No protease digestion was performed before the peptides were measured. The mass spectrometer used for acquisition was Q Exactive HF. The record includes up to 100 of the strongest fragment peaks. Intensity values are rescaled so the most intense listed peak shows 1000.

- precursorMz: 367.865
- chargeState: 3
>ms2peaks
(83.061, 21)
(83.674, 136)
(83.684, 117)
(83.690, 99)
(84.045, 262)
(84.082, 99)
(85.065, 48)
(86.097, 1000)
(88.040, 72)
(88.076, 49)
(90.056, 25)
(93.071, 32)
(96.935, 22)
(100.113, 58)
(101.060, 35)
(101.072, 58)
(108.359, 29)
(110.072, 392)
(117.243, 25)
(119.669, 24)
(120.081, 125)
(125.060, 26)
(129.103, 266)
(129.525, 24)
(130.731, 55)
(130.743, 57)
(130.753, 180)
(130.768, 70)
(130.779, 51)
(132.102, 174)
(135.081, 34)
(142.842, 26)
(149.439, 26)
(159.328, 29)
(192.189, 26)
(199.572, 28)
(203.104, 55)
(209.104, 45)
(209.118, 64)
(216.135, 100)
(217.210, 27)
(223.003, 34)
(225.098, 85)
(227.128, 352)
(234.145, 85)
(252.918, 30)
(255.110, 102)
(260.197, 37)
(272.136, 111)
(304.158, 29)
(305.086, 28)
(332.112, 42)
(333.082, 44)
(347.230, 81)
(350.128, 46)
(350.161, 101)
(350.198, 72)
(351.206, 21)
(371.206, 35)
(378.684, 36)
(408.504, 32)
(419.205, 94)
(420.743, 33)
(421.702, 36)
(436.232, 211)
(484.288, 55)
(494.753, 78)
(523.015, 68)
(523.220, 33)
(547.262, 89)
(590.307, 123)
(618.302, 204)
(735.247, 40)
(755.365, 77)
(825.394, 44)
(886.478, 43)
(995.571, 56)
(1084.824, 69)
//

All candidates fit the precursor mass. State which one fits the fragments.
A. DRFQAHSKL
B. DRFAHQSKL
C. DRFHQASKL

A

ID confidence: near certain
Identified fragments:
m/z 84.045: immonium Q-NH3
m/z 84.082: immonium K-NH3
m/z 86.097: immonium L/I
m/z 88.040: a1
m/z 101.072: immonium Q
m/z 110.072: immonium H
m/z 120.081: immonium F
m/z 132.102: y1
m/z 255.110: b2-NH3
m/z 260.197: y2
m/z 272.136: b2
m/z 347.230: y3
m/z 419.205: b3
m/z 421.702: b7 2+
m/z 484.288: y4
m/z 547.262: b4
m/z 590.307: a5
m/z 618.302: b5
m/z 755.365: b6